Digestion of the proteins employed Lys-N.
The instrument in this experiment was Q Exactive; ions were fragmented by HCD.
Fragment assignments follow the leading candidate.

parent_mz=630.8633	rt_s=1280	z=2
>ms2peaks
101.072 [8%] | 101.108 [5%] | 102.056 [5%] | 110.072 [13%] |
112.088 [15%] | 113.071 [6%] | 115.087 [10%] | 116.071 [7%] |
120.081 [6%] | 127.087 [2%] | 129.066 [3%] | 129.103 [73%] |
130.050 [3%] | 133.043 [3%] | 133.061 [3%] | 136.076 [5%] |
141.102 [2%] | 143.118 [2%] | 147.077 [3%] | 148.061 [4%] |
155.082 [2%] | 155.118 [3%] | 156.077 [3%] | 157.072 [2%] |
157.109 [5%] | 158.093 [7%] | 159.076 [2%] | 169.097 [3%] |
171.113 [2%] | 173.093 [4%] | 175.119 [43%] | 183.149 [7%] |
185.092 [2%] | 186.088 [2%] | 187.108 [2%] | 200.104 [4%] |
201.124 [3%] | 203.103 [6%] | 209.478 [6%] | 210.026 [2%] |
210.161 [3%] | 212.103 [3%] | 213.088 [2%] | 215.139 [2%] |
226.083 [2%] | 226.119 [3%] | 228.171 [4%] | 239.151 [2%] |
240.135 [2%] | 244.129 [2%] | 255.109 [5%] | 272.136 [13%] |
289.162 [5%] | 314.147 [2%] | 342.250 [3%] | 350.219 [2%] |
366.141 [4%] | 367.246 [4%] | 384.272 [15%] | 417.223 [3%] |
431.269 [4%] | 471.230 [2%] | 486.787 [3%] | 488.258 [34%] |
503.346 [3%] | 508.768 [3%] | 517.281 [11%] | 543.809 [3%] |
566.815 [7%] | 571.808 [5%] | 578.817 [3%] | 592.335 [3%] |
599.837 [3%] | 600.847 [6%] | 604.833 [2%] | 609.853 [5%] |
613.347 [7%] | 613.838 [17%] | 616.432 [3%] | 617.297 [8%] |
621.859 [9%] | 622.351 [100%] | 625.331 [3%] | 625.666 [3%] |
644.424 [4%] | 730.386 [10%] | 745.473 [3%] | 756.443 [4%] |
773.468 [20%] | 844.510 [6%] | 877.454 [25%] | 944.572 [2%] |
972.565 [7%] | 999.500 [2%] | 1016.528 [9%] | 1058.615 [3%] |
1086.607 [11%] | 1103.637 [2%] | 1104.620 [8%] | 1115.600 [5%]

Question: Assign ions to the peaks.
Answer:
- y1 +R, 175.119
- y2 +N, 289.162
- y3 +Q, 417.223
- y4 +A, 488.258
- y5 +E, 617.297
- y6 +L, 730.386
- y7 +F, 877.454
- y8^2+ +R, 517.281
- y9^2+ +V, 566.815
- b2 +KV, 228.171
- b3 +R, 384.272
- b5 +FL, 644.424
- b6 +E, 773.468
- b7 +A, 844.510
- b8 +Q, 972.565
- b8^2+, 486.787
- b9 +N, 1086.607
- b9^2+, 543.809
- y1-H2O, 157.109
- y1-NH3, 158.093
- y2-NH3, 272.136
- y4-NH3, 471.230
- y8-NH3, 1016.528
- y8-NH3^2+, 508.768
- y9-NH3, 1115.600
- b2-H2O, 210.161
- b3-NH3, 367.246
- b6-NH3, 756.443
- a1, 101.108
- a5, 616.432
- a6, 745.473
- a8, 944.572
- a9, 1058.615
- precursor-H2O^2+, 621.859
- precursor-NH3^2+, 622.351
- int. AQ, 200.104
- int. AQN, 314.147
- immonium Q, 101.072
- immonium E, 102.056
- immonium R-NH3, 112.088
- immonium F, 120.081

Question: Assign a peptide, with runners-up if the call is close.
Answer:
1) KVRFLEAQNR	99%